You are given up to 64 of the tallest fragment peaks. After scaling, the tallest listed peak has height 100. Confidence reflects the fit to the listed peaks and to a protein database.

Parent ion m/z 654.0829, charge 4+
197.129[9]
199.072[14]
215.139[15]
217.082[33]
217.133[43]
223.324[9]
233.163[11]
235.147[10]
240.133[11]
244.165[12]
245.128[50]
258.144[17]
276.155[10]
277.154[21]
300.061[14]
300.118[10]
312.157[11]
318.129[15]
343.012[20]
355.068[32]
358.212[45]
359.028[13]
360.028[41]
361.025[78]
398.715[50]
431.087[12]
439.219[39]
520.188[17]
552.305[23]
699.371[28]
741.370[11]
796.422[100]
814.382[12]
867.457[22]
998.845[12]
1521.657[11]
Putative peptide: TSQWSEIKNEITDTLAPFLYEK
Est. probability: 0.90
PTMs: none; Molecular formula: C119H181N27O39; Monoisotopic mass: 2612.3010 Da; Intensity explained: 41%; Bonds covered: 6 of 21; Species: Priestia megaterium; Order not shown by the fragments: T1-L15, E21-K22
Matched peaks: y2-H2O 258.144, y2 276.155, b3-NH3 300.118, internal TDT 318.129, internal PFL 358.212, y6++ 398.715, y3 439.219, y4 552.305, y5 699.371, y6 796.422, y7 867.457

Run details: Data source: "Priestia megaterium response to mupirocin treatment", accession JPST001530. The biological material was derived from Priestia megaterium NBRC 15308 = ATCC 14581. The study examines the expression of two isoleucyl-tRNA synthetase genes (ileS1, constitutive; ileS2, stress-induced and conferring mupirocin resistance) in Priestia megaterium. Cells were grown under control conditions and with mupirocin, and their proteomes were analysed. The sample: strain: NBRC 15308 (ATCC 14581). The digesting enzyme was trypsin. These spectra were measured on Q Exactive.